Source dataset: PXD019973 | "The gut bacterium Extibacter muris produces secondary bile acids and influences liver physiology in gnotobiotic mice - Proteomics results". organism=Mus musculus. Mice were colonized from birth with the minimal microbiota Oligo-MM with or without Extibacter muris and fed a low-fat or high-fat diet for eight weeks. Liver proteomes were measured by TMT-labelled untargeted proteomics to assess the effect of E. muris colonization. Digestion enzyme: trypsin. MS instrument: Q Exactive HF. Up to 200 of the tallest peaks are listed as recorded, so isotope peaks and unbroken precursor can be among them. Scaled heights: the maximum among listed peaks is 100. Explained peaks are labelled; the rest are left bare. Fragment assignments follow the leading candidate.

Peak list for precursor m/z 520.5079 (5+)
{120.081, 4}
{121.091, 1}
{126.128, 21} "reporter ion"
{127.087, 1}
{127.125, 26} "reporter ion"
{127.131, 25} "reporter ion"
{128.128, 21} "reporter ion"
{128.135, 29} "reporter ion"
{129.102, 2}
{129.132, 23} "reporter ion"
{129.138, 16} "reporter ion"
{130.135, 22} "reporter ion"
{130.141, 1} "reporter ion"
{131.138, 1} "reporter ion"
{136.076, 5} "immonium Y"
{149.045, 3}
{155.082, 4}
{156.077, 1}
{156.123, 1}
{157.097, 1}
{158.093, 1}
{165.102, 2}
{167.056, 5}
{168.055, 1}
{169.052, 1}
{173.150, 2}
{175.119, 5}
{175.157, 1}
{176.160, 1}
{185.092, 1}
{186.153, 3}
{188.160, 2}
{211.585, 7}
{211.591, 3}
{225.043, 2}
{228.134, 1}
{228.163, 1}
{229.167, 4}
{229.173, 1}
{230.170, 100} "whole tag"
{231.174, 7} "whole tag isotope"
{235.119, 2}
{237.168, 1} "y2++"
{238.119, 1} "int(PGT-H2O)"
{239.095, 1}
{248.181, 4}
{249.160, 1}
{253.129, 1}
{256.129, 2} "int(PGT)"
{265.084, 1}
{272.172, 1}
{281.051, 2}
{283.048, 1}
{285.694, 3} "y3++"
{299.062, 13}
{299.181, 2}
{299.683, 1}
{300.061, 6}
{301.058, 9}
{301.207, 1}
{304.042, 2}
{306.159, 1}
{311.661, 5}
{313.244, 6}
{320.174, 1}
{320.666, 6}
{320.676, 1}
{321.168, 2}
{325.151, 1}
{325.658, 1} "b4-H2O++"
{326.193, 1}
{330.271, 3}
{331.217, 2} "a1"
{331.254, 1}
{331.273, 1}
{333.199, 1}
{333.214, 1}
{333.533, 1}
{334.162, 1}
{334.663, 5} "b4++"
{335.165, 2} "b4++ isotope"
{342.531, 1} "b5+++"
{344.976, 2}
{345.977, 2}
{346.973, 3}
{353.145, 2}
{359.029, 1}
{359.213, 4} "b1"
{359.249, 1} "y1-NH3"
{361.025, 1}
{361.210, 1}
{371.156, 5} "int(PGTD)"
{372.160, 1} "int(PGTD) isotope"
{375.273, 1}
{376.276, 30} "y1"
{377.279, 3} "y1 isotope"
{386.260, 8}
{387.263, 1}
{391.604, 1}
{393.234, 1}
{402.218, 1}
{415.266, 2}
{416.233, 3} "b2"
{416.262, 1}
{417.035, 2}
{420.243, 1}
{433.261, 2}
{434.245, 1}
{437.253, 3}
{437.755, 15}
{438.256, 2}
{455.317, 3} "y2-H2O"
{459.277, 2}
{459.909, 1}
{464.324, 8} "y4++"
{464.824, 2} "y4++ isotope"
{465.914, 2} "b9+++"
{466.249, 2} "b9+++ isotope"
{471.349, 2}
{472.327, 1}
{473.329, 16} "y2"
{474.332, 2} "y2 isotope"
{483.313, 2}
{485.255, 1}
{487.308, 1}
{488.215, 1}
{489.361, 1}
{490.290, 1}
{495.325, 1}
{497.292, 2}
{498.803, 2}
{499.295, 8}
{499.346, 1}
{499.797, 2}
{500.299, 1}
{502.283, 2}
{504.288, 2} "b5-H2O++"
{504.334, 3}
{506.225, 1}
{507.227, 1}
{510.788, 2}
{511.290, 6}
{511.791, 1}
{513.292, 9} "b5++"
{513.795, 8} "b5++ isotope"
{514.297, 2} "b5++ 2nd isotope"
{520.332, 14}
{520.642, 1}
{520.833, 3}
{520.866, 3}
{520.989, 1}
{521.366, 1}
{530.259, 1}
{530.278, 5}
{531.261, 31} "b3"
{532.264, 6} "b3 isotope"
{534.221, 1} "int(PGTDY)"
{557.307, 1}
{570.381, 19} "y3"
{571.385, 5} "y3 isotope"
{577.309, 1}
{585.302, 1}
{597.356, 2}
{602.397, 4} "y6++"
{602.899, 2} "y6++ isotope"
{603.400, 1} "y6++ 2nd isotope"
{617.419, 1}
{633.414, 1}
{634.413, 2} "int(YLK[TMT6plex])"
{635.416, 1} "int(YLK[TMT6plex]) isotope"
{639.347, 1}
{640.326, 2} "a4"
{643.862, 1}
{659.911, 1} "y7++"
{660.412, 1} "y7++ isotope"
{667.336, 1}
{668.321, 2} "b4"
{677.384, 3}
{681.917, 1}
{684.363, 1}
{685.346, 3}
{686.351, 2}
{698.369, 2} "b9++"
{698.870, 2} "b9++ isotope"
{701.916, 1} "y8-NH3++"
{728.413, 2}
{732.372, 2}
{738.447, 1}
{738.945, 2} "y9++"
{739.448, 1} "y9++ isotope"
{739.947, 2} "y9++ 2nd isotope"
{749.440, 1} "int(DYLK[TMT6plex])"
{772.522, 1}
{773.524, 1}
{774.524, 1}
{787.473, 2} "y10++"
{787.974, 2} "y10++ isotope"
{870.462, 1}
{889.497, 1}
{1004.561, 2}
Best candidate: [TMT6plex]-EGN[Deamidated]HK[TMT6plex]PGTDYLK[TMT6plex]PPK[TMT6plex] - probable
PTMs: a TMT 6/10/11-plex tag on the N-terminus, deamidation on N3, a TMT 6/10/11-plex tag on K5, a TMT 6/10/11-plex tag on K12 and a TMT 6/10/11-plex tag on K15; Formula: C107[13C]16H196N24[15N]4O32; Calculated mass: 2597.4989 Da; Precursor mass error: +1.6 ppm; Bond coverage: 12 of 14; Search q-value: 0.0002